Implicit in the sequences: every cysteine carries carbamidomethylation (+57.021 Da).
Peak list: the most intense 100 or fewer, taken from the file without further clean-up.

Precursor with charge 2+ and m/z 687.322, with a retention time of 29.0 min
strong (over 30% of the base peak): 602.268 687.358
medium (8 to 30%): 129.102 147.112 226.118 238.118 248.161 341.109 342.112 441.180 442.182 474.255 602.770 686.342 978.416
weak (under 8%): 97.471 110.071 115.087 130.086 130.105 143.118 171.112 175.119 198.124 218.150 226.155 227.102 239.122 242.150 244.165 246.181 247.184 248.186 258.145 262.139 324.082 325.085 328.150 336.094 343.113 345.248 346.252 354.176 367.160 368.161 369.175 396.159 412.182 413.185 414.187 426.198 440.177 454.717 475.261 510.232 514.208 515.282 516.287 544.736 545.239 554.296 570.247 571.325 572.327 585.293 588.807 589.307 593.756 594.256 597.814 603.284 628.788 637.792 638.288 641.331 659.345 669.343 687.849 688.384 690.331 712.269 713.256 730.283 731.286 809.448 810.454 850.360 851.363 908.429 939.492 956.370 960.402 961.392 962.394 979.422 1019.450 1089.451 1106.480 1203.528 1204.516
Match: VAPQQCSEPETK
Posterior probability: 99%
Competing matches: none
Mods: only the fixed ones | Chemical formula: C56H92N16O22S | Theoretical neutral mass: 1372.6293 Da | Matched intensity: 42% | Bond coverage: 9 of 11 | From protein: Rab-like protein 6 (Rabl6, Q5U3K5) | Location: 496-507 | Observed mass: 1372.629 Da
Labelled peaks: 602.268: y10++, 602.770: y10++ isotope, 474.255: y4, 226.118: int PQ, 147.112: y1, 248.161: y2, 978.416: y8, 129.102: y1-H2O, 961.392: y8-NH3, 850.360: y7, 637.792: y11++, 593.756: y10-NH3++, 354.176: int PQQ, 130.086: y1-NH3, 143.118: a2, 1203.528: y10, 690.331: y6, 544.736: y9-H2O++, 198.124: int PQ-CO, 730.283: int PQQCSE, 979.422: y8 isotope, 594.256: y10-NH3++ isotope, 1106.480: y9, 960.402: y8-H2O, 1089.451: y9-NH3, 475.261: y4 isotope, 638.288: y11++ isotope, 171.112: b2, 962.394: y8-NH3 isotope, 731.286: int PQQCSE isotope, 851.363: y7 isotope, 545.239: y9-H2O++ isotope, 328.150: int PET, 514.208: int PQQC, 227.102: int EP, 585.293: y5-H2O, 130.105: y1-H2O isotope

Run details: Origin (species): Mus musculus. Experimental condition: genotype: wild type. Digestion of the proteins employed trypsin. Instrument: Q Exactive Plus (fragmentation by HCD).